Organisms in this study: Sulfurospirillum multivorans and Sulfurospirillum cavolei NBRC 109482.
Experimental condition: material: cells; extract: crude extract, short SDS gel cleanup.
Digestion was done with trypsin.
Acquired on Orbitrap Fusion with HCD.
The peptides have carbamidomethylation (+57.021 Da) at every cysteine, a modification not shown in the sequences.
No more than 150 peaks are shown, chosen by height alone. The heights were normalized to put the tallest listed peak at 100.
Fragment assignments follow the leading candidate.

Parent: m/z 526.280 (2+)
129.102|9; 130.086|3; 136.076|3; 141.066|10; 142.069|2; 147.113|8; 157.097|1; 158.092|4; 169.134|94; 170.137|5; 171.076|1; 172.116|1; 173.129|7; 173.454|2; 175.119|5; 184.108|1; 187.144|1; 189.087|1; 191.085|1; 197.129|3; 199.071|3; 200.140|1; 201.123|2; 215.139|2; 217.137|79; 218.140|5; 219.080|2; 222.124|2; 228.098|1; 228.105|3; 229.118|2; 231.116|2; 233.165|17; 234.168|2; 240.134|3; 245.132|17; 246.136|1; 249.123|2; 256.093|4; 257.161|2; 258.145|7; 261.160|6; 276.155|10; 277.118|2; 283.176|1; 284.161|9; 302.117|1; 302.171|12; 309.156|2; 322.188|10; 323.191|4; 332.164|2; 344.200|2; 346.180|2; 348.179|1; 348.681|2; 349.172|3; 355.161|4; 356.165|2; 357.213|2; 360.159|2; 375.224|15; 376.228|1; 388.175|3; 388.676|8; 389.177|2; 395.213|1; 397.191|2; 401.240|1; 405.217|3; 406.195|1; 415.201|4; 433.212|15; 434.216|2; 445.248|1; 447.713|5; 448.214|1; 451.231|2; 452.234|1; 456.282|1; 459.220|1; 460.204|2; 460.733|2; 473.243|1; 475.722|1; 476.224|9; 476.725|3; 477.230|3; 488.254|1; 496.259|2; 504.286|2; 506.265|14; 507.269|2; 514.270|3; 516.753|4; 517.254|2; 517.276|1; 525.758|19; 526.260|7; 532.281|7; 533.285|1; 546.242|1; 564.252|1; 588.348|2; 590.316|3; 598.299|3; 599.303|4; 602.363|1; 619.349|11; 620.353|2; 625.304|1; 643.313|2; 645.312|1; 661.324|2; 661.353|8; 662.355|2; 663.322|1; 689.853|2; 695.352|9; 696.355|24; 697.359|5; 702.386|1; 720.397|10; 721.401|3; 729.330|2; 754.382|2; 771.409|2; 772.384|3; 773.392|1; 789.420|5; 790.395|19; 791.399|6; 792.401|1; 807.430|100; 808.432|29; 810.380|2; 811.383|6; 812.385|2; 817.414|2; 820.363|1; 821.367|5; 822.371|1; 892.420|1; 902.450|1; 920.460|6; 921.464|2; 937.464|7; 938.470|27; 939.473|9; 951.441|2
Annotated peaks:
m/z 147.11: y_1 +K
m/z 276.16: y_2 +E
m/z 375.22: y_3 +V
m/z 506.27: y_4 +M
m/z 619.35: y_5 +L
m/z 720.40: y_6 +T
m/z 807.43: y_7 +S
m/z 938.47: y_8 +M
m/z 245.13: b_2 +LM
m/z 332.16: b_3 +S
m/z 433.21: b_4 +T
m/z 129.10: y_1-18
m/z 130.09: y_1-17
m/z 258.15: y_2-18
m/z 357.21: y_3-18
m/z 488.25: y_4-18
m/z 702.39: y_6-18
m/z 789.42: y_7-18
m/z 790.40: y_7-17
m/z 395.21: y_7-18^2
m/z 920.46: y_8-18
m/z 460.73: y_8-18^2
m/z 415.20: b_4-18
m/z 217.14: a_2
m/z 405.22: a_4
m/z 517.28: p-18^2
m/z 171.08: internal-ST-18
m/z 187.14: internal-TL-28
m/z 189.09: internal-ST
m/z 191.09: internal-MS-28
m/z 197.13: internal-TL-18
m/z 201.12: internal-VE-28
m/z 215.14: internal-TL
m/z 219.08: internal-MS
m/z 229.12: internal-VE
m/z 231.12: internal-MV
m/z 284.16: internal-STL-18
m/z 302.17: internal-STL
m/z 344.20: internal-LMV
m/z 346.18: internal-TLM
m/z 360.16: internal-MVE
m/z 445.25: internal-TLMV
m/z 473.24: internal-LMVE
m/z 218.14: a_2 M+1
m/z 246.14: b_2 M+1
m/z 376.23: y_3 M+1
m/z 434.22: b_4 M+1
m/z 507.27: y_4 M+1
m/z 620.35: y_5 M+1
m/z 721.40: y_6 M+1
m/z 791.40: y_7-17 M+1
m/z 792.40: y_7-17 M+2
m/z 808.43: y_7 M+1
m/z 921.46: y_8-18 M+1
m/z 939.47: y_8 M+1
Proposed sequence: LMSTLMVEK - confident, 99%
PTMs: none; Formula: C45H82N10O14S2; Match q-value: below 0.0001; Species: Sulfurospirillum multivorans; Precursor neutral mass: 1050.545 Da